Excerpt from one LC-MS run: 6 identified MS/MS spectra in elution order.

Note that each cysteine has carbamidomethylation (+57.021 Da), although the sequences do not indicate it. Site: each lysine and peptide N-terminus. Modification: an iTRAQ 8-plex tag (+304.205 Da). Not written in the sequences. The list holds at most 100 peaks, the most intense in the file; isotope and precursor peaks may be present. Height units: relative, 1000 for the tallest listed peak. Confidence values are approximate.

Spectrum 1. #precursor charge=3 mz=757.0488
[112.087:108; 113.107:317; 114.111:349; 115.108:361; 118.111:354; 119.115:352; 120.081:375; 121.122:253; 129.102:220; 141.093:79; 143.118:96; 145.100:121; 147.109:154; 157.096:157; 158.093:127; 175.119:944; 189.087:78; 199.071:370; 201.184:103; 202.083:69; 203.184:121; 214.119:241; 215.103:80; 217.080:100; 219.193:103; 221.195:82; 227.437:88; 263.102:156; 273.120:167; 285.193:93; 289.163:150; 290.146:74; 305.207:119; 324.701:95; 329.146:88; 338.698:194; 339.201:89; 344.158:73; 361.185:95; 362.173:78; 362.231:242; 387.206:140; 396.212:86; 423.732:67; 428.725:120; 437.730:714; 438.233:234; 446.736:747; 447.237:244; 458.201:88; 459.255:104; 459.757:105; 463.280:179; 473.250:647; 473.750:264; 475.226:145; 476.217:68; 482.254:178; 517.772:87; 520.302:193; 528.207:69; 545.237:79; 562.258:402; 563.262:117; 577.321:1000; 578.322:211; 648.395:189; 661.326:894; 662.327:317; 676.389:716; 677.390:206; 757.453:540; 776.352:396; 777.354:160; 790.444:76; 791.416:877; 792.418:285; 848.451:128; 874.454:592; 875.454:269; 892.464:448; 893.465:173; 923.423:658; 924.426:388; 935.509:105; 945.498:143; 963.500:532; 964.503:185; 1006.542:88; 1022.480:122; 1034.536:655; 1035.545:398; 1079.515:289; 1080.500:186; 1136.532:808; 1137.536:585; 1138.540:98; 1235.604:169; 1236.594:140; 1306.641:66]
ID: GTGGVDTAAVGGVFDVSNADR (99%)
Molecular formula: C88[13C]7H153N28[15N]O35; Calculated monoisotopic mass: 2268.1289 Da; Error: -1.9 ppm; Matched intensity: 73%; Protein's organism: Capra hircus; Measured neutral mass: 2268.125 Da; Residues whose order the peaks leave open: none
Identified fragments:
| m/z | ion |
|---|---|
| 175.12 | y1 |
| 290.15 | y2 |
| 361.19 | y3 |
| 475.23 | y4 |
| 562.26 | y5 |
| 661.33 | y6 |
| 776.35 | y7 |
| 923.42 | y8 |
| 1022.48 | y9 |
| 1079.52 | y10 |
| 1136.53 | y11 |
| 1235.60 | y12 |
| 1306.64 | y13 |
| 362.23 | b1 |
| 463.28 | b2 |
| 520.30 | b3 |
| 577.32 | b4 |
| 676.39 | b5 |
| 791.42 | b6 |
| 892.46 | b7 |
| 963.50 | b8 |
| 1034.54 | b9 |
| 158.09 | y1-NH3 |
| 273.12 | y2-NH3 |
| 344.16 | y3-NH3 |
| 458.20 | y4-NH3 |
| 545.24 | y5-NH3 |
| 874.45 | b7-H2O |
| 945.50 | b8-H2O |
| 648.40 | a5 |
| 935.51 | a8 |
| 1006.54 | a9 |
| 129.10 | internal GV-CO |
| 157.10 | internal GV |
| 189.09 | internal DT-CO |
| 199.07 | internal DT-H2O |
| 202.08 | internal SN |
| 214.12 | internal GGV |
| 215.10 | internal VD |
| 217.08 | internal DT |
| 263.10 | internal FD |
| 329.15 | internal GGVD |
| 362.17 | internal VFD |
| 112.09 | imm. R-NH3 |
| 113.11 | reporter ion |
| 114.11 | reporter ion |
| 115.11 | reporter ion |
| 118.11 | reporter ion |
| 119.12 | reporter ion |
| 121.12 | reporter ion |
| 563.26 | y5+i |
| 578.32 | b4+i |
| 662.33 | y6+i |
| 677.39 | b5+i |
| 777.35 | y7+i |
| 792.42 | b6+i |
| 875.45 | b7-H2O+i |
| 893.47 | b7+i |
| 924.43 | y8+i |
| 964.50 | b8+i |
| 1035.55 | b9+i |
| 1137.54 | y11+i |
| 1138.54 | y11+2i |

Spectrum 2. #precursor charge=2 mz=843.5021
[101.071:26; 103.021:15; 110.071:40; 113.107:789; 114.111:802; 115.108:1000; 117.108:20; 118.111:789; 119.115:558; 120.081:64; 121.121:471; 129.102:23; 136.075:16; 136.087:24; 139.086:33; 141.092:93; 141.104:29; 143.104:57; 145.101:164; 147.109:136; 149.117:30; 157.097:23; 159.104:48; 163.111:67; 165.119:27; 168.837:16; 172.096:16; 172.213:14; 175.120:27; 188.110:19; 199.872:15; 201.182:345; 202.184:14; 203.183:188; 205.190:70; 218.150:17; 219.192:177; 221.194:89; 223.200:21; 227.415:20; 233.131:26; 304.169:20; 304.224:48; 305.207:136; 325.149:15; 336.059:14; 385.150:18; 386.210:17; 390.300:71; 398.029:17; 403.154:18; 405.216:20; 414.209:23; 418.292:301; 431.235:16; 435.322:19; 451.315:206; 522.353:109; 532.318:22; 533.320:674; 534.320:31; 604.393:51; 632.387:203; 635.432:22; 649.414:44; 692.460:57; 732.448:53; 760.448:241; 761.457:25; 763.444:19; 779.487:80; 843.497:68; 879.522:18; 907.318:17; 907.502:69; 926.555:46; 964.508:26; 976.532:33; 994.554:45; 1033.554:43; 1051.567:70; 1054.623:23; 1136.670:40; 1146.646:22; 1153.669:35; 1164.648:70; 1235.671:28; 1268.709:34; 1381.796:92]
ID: LDVQFSGLAK (99%)
Molecular formula: C63[13C]14H128N18[15N]2O21; Calculated monoisotopic mass: 1684.9973 Da; Error: -4.6 ppm; Matched intensity: 74%; Measured neutral mass: 1684.990 Da; Residues whose order the peaks leave open: none
Identified fragments:
| m/z | ion |
|---|---|
| 451.32 | y1 |
| 522.35 | y2 |
| 635.43 | y3 |
| 692.46 | y4 |
| 779.49 | y5 |
| 926.56 | y6 |
| 1054.62 | y7 |
| 1153.67 | y8 |
| 1268.71 | y9 |
| 418.29 | b1 |
| 533.32 | b2 |
| 632.39 | b3 |
| 760.45 | b4 |
| 907.50 | b5 |
| 994.55 | b6 |
| 1051.57 | b7 |
| 1164.65 | b8 |
| 1235.67 | b9 |
| 1136.67 | y8-NH3 |
| 976.53 | b6-H2O |
| 1033.55 | b7-H2O |
| 1146.65 | b8-H2O |
| 390.30 | a1 |
| 604.39 | a3 |
| 732.45 | a4 |
| 879.52 | a5 |
| 843.50 | prec^2 |
| 101.07 | imm. Q |
| 113.11 | reporter ion |
| 114.11 | reporter ion |
| 115.11 | reporter ion |
| 117.11 | reporter ion |
| 118.11 | reporter ion |
| 119.12 | reporter ion |
| 121.12 | reporter ion |
| 534.32 | b2+i |
| 761.46 | b4+i |

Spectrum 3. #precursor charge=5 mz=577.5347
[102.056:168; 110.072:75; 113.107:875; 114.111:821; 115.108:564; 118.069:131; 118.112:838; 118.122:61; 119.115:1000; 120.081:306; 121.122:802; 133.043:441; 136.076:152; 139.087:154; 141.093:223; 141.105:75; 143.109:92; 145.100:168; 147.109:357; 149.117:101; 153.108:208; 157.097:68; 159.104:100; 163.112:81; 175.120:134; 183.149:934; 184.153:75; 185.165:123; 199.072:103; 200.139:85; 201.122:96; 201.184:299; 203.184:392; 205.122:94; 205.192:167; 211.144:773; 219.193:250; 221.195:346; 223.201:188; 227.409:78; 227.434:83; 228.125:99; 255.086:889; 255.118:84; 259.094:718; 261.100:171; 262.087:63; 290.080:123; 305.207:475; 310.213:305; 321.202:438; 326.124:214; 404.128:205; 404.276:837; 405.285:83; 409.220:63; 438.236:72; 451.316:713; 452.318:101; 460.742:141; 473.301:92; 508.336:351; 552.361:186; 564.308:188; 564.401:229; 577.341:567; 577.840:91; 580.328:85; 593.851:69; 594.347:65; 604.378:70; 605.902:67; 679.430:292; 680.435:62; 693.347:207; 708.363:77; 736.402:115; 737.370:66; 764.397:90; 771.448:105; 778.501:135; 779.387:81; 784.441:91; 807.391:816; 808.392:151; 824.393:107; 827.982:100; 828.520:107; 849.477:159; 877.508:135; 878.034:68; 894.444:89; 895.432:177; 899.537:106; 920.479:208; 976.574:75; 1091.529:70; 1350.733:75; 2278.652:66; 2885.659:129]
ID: VCENIPIVLCGNKVDIK (99%)
Molecular formula: C106[13C]21H219N32[15N]3O35S2; Calculated monoisotopic mass: 2882.6490 Da; Error: -4.1 ppm; Matched intensity: 43%; Measured neutral mass: 2882.637 Da; Residues whose order the peaks leave open: P6-I7, C10-N12
Identified fragments:
| m/z | ion |
|---|---|
| 451.32 | y1 |
| 564.40 | y2 |
| 679.43 | y3 |
| 778.50 | y4 |
| 605.90 | y5^2 |
| 771.45 | y8^2 |
| 827.98 | y9^2 |
| 877.51 | y10^2 |
| 404.28 | b1 |
| 564.31 | b2 |
| 693.35 | b3 |
| 807.39 | b4 |
| 920.48 | b5 |
| 310.21 | internal PIV |
| 764.40 | internal CGNK |
| 102.06 | imm. E |
| 133.04 | imm. C(cam) |
| 113.11 | reporter ion |
| 114.11 | reporter ion |
| 115.11 | reporter ion |
| 118.11 | reporter ion |
| 118.12 | reporter ion |
| 119.12 | reporter ion |
| 121.12 | reporter ion |
| 452.32 | y1+i |
| 680.44 | y3+i |
| 808.39 | b4+i |

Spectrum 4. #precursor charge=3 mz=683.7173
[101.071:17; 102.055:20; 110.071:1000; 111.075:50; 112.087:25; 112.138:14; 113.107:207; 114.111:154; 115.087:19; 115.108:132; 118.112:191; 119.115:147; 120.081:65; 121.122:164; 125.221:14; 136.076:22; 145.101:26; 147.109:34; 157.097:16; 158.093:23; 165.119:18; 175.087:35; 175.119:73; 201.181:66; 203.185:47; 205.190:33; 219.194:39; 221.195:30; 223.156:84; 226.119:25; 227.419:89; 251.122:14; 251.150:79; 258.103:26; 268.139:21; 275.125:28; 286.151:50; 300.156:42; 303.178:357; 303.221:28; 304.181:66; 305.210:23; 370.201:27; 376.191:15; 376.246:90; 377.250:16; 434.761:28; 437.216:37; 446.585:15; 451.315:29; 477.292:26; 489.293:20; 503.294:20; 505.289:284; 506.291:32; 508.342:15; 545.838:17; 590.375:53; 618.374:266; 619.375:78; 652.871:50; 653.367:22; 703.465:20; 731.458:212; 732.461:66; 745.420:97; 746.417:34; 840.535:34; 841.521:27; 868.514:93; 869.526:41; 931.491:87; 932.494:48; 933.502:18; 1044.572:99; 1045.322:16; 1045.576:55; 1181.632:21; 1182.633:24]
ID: AEIIHHLADLLTDQR (99%)
Molecular formula: C83[13C]7H149N26[15N]O27; Calculated monoisotopic mass: 2048.1321 Da; Error: -1.0 ppm; Matched intensity: 84%; Measured neutral mass: 2048.130 Da; Residues whose order the peaks leave open: A8-D9, L10-D13
Identified fragments:
| m/z | ion |
|---|---|
| 175.12 | y1 |
| 303.18 | y2 |
| 745.42 | y6 |
| 931.49 | y8 |
| 1044.57 | y9 |
| 1181.63 | y10 |
| 376.25 | b1 |
| 505.29 | b2 |
| 618.37 | b3 |
| 731.46 | b4 |
| 868.51 | b5 |
| 434.76 | b5^2 |
| 503.29 | b6^2 |
| 652.87 | b9^2 |
| 158.09 | y1-NH3 |
| 286.15 | y2-NH3 |
| 251.12 | y4-H2O^2 |
| 477.29 | a2 |
| 590.38 | a3 |
| 703.47 | a4 |
| 223.16 | internal IH-CO |
| 251.15 | internal IH |
| 275.13 | internal HH |
| 300.16 | internal LAD |
| 437.22 | internal HLAD |
| 101.07 | imm. Q |
| 102.06 | imm. E |
| 110.07 | imm. H |
| 112.09 | imm. R-NH3 |
| 305.21 | cleaved tag |
| 113.11 | reporter ion |
| 114.11 | reporter ion |
| 115.11 | reporter ion |
| 118.11 | reporter ion |
| 119.12 | reporter ion |
| 121.12 | reporter ion |
| 111.08 | imm. H+i |
| 304.18 | y2+i |
| 377.25 | b1+i |
| 506.29 | b2+i |
| 619.38 | b3+i |
| 732.46 | b4+i |
| 746.42 | y6+i |
| 932.49 | y8+i |
| 933.50 | y8+2i |
| 1045.58 | y9+i |
| 1182.63 | y10+i |

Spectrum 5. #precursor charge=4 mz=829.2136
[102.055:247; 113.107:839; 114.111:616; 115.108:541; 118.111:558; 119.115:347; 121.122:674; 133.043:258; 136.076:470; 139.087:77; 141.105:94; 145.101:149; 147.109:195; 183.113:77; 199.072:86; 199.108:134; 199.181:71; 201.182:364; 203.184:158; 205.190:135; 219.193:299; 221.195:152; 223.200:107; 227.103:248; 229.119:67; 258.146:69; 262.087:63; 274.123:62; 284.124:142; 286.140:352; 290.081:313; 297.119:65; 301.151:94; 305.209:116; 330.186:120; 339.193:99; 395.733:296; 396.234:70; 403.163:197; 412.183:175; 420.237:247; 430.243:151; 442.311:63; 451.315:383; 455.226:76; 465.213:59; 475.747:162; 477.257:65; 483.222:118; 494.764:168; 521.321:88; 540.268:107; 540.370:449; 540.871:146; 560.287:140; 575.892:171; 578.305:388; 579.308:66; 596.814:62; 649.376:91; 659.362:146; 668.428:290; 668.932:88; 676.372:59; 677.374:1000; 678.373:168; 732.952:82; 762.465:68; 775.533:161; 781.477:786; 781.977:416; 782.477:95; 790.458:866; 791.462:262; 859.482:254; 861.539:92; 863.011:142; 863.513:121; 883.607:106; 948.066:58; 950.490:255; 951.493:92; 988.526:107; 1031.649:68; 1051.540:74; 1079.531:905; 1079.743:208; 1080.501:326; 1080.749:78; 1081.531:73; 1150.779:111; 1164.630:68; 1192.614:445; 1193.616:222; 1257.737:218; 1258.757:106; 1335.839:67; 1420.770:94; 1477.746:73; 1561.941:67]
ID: DGTVLCELINGLYPEGQAPVKK (99%)
Molecular formula: C127[13C]21H245N36[15N]3O43S; Calculated monoisotopic mass: 3312.8520 Da; Error: -8.0 ppm; Matched intensity: 73%; Measured neutral mass: 3312.825 Da; Residues whose order the peaks leave open: I9-N10, G11-L12, G16-Q17, P19-V20
Identified fragments:
| m/z | ion |
|---|---|
| 451.32 | y1 |
| 883.61 | y2 |
| 442.31 | y2^2 |
| 1079.74 | y4 |
| 540.37 | y4^2 |
| 1150.78 | y5 |
| 575.89 | y5^2 |
| 1335.84 | y7 |
| 668.43 | y7^2 |
| 732.95 | y8^2 |
| 1561.94 | y9 |
| 781.48 | y9^2 |
| 521.32 | y9^3 |
| 863.01 | y10^2 |
| 948.07 | y12^2 |
| 420.24 | b1 |
| 477.26 | b2 |
| 578.31 | b3 |
| 677.37 | b4 |
| 790.46 | b5 |
| 950.49 | b6 |
| 1079.53 | b7 |
| 1192.61 | b8 |
| 560.29 | b3-H2O |
| 659.36 | b4-H2O |
| 649.38 | a4 |
| 762.47 | a5 |
| 1051.54 | a7 |
| 199.11 | internal PE-CO |
| 227.10 | internal PE |
| 258.15 | internal GTV |
| 262.09 | internal CE-CO |
| 274.12 | internal LC |
| 284.12 | internal PEG |
| 290.08 | internal CE |
| 403.16 | internal LCE |
| 412.18 | internal PEGQ |
| 102.06 | imm. E |
| 133.04 | imm. C(cam) |
| 136.08 | imm. Y |
| 305.21 | cleaved tag |
| 113.11 | reporter ion |
| 114.11 | reporter ion |
| 115.11 | reporter ion |
| 118.11 | reporter ion |
| 119.12 | reporter ion |
| 121.12 | reporter ion |
| 540.87 | y4^2+i |
| 579.31 | b3+i |
| 668.93 | y7^2+i |
| 678.37 | b4+i |
| 781.98 | y9^2+i |
| 782.48 | y9^2+2i |
| 791.46 | b5+i |
| 863.51 | y10^2+i |
| 951.49 | b6+i |
| 1080.75 | y4+i |
| 1193.62 | b8+i |

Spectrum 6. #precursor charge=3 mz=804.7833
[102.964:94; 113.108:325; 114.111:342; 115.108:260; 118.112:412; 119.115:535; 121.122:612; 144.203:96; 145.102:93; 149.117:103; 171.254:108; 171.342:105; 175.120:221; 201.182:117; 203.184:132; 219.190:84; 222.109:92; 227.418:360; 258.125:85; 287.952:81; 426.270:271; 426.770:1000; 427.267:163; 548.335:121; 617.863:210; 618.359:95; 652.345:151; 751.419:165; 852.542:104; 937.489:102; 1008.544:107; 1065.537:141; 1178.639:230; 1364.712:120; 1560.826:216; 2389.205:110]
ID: KDPVADLGAWVTSFAAR (99%)
Molecular formula: C96[13C]14H174N28[15N]2O30; Calculated monoisotopic mass: 2411.3423 Da; Error: -5.9 ppm; Matched intensity: 72%; Measured neutral mass: 2411.328 Da; Residues whose order the peaks leave open: K1-D2, P3-V4, A5-D6, T12-A16
Identified fragments:
| m/z | ion |
|---|---|
| 175.12 | y1 |
| 652.35 | y6 |
| 751.42 | y7 |
| 937.49 | y8 |
| 1008.54 | y9 |
| 1065.54 | y10 |
| 1178.64 | y11 |
| 1364.71 | y13 |
| 1560.83 | y15 |
| 852.54 | b2 |
| 426.77 | b2^2 |
| 617.86 | b6^2 |
| 258.13 | internal AW |
| 113.11 | reporter ion |
| 114.11 | reporter ion |
| 115.11 | reporter ion |
| 118.11 | reporter ion |
| 119.12 | reporter ion |
| 121.12 | reporter ion |
| 618.36 | b6^2+i |

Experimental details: The biological source of the sample is Capra hircus. Digestion of the proteins employed trypsin. The mass spectrometer was Q Exactive HF.